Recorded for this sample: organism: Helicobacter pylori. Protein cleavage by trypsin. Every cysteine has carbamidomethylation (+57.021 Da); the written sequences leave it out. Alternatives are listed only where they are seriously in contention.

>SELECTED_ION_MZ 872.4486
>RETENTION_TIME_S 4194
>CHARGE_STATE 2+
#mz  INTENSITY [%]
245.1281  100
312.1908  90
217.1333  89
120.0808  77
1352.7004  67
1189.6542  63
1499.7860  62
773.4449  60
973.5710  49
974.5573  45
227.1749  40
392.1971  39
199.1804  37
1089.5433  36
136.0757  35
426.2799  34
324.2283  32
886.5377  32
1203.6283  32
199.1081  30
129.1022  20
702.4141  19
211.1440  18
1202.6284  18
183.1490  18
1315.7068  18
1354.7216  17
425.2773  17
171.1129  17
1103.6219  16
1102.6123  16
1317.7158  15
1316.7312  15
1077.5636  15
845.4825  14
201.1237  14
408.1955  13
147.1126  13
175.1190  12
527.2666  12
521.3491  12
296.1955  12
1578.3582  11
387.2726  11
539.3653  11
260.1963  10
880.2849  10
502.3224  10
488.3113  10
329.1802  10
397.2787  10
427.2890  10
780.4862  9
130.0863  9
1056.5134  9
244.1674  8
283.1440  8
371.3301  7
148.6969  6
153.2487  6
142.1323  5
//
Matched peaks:
b2+: 245.1281
a2+: 217.1333
Imm-F: 120.0808
y12+: 1352.7004
y11+: 1189.6542
y13+: 1499.7860
y7+: 773.4449
y9+: 973.5710
b3+: 392.1971
Imm-Y: 136.0757
y8+: 886.5377
y6+: 702.4141
y10+ isotope: 1103.6219
y10+: 1102.6123
internal SL: 201.1237
internal PFY: 408.1955
y1+: 175.1190
y3+: 387.2726
Potential peptides:
1. FPFYSESLASVEVLR (99%)
Elemental formula: C82H122N18O24
Matched intensity: 50%
Source protein: Large ribosomal subunit protein bL19 (rplS, P56044)
Stretches of unproven order: F1-P2, S10-E12, V13-L14